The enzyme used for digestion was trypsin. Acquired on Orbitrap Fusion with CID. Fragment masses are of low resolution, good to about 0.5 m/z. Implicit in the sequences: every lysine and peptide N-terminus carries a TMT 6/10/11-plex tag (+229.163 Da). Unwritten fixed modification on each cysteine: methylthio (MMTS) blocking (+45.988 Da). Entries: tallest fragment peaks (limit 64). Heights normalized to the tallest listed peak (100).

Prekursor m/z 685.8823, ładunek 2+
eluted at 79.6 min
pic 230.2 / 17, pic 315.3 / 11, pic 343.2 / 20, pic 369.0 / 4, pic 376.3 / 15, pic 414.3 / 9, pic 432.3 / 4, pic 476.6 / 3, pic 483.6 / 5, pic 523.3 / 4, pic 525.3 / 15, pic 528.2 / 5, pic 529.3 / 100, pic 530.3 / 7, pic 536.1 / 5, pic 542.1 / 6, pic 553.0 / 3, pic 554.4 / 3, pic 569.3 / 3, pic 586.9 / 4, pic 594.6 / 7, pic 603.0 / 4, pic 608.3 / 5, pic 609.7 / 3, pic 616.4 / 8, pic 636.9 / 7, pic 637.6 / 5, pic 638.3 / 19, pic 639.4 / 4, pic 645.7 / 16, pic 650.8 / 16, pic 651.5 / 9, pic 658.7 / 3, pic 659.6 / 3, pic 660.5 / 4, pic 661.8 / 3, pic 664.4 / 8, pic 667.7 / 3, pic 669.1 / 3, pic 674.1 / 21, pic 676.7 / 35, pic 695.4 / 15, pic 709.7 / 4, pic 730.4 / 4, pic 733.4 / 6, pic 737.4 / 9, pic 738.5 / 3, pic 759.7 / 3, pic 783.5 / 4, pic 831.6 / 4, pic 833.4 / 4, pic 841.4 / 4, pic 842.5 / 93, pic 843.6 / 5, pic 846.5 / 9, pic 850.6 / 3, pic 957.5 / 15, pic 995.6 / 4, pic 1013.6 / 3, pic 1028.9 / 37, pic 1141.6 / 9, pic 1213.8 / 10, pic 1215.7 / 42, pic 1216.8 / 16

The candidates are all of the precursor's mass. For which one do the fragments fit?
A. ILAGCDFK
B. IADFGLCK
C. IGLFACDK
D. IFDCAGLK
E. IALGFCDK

Option B.

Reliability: confident
Matched peaks: 315.3: a1+ | 343.2: b1+ | 376.3: y1+ | 414.3: b2+ | 525.3: y2+ | 529.3: b3+ | 530.3: b3+ isotope | 638.3: y3+ | 639.4: y3+ isotope | 676.7: prec-H2O++ | 695.4: y4+ | 733.4: b5+ | 842.5: y5+ | 843.6: y5+ isotope | 846.5: b6+ | 957.5: y6+ | 995.6: b7+